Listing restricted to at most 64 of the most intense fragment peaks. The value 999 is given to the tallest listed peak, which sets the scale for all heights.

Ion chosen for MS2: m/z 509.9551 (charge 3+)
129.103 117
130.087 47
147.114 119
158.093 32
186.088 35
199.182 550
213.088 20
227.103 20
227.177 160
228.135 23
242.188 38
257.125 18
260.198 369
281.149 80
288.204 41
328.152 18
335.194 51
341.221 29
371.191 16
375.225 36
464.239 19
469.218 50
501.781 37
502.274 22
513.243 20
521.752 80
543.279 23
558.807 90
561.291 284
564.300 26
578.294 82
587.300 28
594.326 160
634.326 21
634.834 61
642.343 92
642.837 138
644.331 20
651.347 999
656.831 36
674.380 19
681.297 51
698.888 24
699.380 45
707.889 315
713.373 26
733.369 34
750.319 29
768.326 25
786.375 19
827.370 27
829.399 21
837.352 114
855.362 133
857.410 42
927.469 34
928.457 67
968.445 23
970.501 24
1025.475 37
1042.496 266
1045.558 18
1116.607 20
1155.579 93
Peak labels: 147.114 = y1 +K | 260.198 = y2 +I | 375.225 = y3 +D | 1116.607 = y9 | 558.807 = y9^2+ | 594.326 = y10^2+ +A | 651.347 = y11^2+ +N | 707.889 = y12^2+ +L | 227.177 = b2 +LL | 341.221 = b3 +N | 634.834 = b11^2+ | 129.103 = y1-H2O | 130.087 = y1-NH3 | 242.188 = y2-H2O | 642.343 = y11-H2O^2+ | 642.837 = y11-NH3^2+ | 698.888 = y12-H2O^2+ | 699.380 = y12-NH3^2+ | 199.182 = a2 | 158.093 = int(NA-CO) | 186.088 = int(NA) | 228.135 = int(LN) | 257.125 = int(NAA)
Peptide candidates:
1. LLNAAQEREKDIK: 0.99
Modified residues: none | Molecular formula: C65H114N20O22 | Bonds covered: 7 of 12 | From protein: DNA repair protein XRCC4 (XRCC4, Q13426) | Location: 198-210 | Residues whose order the peaks leave open: A5-K10

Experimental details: Sample: Homo sapiens. Proteins were digested with trypsin. Acquired with HCD fragmentation.